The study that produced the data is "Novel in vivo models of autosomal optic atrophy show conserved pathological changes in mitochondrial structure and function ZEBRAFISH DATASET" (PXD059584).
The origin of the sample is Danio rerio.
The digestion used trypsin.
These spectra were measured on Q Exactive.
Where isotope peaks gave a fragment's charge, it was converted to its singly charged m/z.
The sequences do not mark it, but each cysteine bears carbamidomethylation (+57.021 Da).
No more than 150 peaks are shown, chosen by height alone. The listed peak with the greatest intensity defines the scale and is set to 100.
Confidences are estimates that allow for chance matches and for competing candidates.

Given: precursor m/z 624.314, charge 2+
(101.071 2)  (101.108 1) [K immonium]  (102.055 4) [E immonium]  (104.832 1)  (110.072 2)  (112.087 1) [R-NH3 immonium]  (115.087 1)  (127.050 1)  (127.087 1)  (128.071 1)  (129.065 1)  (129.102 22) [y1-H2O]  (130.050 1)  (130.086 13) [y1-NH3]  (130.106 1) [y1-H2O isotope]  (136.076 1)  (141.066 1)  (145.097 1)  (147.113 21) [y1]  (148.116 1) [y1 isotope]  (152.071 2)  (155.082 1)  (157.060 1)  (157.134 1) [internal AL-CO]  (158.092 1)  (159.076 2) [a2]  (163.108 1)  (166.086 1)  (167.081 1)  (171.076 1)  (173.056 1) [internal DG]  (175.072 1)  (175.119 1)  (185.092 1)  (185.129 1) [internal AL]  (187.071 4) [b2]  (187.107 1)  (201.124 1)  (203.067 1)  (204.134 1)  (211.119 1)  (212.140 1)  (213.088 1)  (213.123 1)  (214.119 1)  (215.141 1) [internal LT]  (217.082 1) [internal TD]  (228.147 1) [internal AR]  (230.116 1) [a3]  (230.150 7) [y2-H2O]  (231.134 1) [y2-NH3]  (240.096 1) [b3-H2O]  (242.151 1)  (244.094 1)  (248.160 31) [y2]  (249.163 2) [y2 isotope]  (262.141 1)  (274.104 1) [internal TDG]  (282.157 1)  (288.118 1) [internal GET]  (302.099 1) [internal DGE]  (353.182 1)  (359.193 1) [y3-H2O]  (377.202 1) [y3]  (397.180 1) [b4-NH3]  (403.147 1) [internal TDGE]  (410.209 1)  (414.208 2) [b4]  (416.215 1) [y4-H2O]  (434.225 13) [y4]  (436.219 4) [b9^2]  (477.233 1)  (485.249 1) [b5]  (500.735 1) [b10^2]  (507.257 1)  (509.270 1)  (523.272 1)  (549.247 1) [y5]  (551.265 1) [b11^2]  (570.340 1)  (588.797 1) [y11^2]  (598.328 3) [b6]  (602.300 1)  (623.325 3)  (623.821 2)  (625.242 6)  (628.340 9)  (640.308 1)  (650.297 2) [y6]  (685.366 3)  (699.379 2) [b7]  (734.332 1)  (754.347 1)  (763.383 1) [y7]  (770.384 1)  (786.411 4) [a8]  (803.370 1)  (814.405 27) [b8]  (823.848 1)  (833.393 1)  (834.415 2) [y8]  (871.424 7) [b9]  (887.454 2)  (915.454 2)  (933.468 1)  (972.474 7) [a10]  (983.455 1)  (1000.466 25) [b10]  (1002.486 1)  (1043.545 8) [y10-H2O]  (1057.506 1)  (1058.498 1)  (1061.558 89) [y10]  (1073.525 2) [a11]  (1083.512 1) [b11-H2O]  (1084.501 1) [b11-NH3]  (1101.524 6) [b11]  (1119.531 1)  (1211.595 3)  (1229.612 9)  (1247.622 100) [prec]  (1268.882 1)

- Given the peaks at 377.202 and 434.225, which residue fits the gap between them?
  The spacing comes out at 57.023. That corresponds to glycine (G), residue mass 57.021.

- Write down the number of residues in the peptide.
  It contains 12 residues.

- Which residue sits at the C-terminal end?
  The residue is lysine (K).

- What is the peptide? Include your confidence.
  1. ADARALTDGETK (99%)

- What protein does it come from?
  Parvalbumin (pvalb4, Q6IMW7), residues 73 to 84.

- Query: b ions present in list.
  b2, b4, b5, b6, b7, b8, b9, b10 and b11.

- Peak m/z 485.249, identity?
  The signal at m/z 485.249 is annotated b5: the first 5 residues (ADARA), charge 1+.